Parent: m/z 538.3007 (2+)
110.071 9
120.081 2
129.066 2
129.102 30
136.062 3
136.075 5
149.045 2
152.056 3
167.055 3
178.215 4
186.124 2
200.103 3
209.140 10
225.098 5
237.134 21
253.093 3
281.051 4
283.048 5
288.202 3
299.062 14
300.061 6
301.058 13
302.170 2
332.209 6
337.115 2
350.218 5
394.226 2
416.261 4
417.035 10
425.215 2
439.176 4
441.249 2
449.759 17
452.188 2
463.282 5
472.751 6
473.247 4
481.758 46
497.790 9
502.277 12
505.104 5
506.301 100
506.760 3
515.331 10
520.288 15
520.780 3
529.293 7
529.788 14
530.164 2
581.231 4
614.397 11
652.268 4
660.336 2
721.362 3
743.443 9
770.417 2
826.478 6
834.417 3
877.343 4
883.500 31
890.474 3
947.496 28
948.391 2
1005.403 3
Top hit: KGM[+15.9949]EVVQRI
Estimated confidence: 0.99
Lower-ranked matches: none found
Modified residues: oxidation on M3
Calculated monoisotopic mass: 1074.5856 Da
Precursor error: +1.2 ppm
Backbone bonds with an ion: 8 of 8
Labelled peaks:
mz,ion
506.301,precursor-CH4SO²⁺
883.500,y8-CH4SO
947.496,y8
529.788,precursor-NH3²⁺
614.397,y5
515.331,y4
743.443,y6
529.293,precursor-H2O²⁺
826.478,y7-CH4SO
472.751,b8²⁺
416.261,y3
890.474,y7
288.202,y2
186.124,b2
660.336,b6

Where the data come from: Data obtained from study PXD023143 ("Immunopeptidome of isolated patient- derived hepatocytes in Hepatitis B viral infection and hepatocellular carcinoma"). Sample origin: Homo sapiens. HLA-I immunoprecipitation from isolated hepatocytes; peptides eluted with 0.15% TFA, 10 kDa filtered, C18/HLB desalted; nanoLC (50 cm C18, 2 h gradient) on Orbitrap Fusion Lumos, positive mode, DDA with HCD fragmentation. Sample conditions: extract: HLA-I bound peptides (immunoprecipitation). A protease was not used on the sample before the peptides were measured. MS2 spectra: HCD, acquired on Orbitrap Fusion Lumos.